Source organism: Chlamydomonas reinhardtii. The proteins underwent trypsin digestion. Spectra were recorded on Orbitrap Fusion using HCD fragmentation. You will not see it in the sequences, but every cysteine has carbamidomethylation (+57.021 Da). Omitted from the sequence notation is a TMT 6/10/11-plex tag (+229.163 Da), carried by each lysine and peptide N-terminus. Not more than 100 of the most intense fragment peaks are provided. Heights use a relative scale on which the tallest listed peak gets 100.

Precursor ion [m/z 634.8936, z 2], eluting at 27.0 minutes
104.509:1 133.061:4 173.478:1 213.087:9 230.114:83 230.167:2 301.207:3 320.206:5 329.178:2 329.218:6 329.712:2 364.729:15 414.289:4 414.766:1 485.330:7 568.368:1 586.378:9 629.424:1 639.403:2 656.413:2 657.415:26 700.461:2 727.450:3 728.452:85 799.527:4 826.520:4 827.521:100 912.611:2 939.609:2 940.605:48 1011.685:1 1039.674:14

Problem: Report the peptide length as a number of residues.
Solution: A total of 11 residues.

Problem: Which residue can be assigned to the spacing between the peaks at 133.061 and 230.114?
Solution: The observed gap, 97.053, agrees with the residue mass of proline (P), 97.053.

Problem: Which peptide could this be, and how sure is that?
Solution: ALATAAVIVPN
Probability correct: 99%

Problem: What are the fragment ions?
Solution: 133.061 (y1), 213.087 (y2-NH3), 230.114 (y2), 301.207 (b1), 414.289 (b2), 485.330 (b3), 568.368 (b4-H2O), 586.378 (b4), 629.424 (a5), 639.403 (b5-H2O), 657.415 (b5), 700.461 (a6), 728.452 (b6), 799.527 (a7), 827.521 (b7), 912.611 (a8), 940.605 (b8), 1011.685 (a9), 1039.674 (b9)

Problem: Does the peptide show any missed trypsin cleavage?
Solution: The peptide contains none.

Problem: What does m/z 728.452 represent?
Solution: The ion at m/z 728.452 is b6, corresponding to the first 6 residues (ALATAA), charge 1+.